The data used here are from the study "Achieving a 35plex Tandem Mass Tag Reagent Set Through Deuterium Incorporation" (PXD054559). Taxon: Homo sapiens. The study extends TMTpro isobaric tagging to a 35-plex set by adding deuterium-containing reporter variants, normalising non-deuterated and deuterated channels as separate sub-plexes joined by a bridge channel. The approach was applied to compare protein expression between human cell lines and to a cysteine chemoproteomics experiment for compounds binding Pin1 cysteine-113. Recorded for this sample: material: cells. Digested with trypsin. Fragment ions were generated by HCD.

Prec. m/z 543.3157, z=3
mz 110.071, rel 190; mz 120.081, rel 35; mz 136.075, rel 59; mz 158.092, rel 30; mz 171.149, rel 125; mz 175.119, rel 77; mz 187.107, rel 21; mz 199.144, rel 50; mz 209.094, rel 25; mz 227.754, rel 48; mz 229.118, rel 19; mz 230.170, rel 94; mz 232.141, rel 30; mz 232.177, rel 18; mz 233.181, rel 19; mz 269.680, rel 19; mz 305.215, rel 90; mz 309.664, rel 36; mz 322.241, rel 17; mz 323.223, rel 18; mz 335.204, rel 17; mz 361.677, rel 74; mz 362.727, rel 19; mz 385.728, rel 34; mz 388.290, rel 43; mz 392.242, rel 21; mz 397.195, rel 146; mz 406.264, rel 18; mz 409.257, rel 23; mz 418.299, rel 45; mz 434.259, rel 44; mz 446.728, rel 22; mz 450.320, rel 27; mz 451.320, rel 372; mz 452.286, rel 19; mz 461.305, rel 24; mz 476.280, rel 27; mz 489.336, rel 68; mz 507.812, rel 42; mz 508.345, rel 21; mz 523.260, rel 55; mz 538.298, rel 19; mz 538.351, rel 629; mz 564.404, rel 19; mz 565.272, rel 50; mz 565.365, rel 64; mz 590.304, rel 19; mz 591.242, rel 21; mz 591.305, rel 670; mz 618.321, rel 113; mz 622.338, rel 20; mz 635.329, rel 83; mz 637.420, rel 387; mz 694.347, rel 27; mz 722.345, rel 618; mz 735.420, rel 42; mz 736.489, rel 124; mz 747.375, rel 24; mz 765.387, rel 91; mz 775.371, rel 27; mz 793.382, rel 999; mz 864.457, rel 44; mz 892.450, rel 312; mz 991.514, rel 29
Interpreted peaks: y1 451.320 | y2 538.351 | y2^2+ 269.680 | y3 637.420 | y4 736.489 | b3 476.280 | b4 591.305 | b5 722.345 | b6 793.382 | b7 892.450 | b8 991.514 | b6-H2O 775.371 | a5 694.347 | a6 765.387 | a7 864.457 | int(VV-CO) 171.149 | int(VS) 187.107 | int(VV) 199.144 | cleaved tag 305.215
Rank 1: [TMTpro]-GGGDMAVVVSK[TMTpro], almost certain, 99%
Mods: a TMTpro tag on the N-terminus and a TMTpro tag on K11; Molecular formula: C58[13C]14H124N14[15N]4O21S; Calculated mass: 1626.9260 Da; Intensity explained: 71%; Cleavages seen: 8 of 10; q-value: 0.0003; Source protein: Tudor and KH domain-containing protein (TDRKH, Q9Y2W6); Neutral mass: 1626.925 Da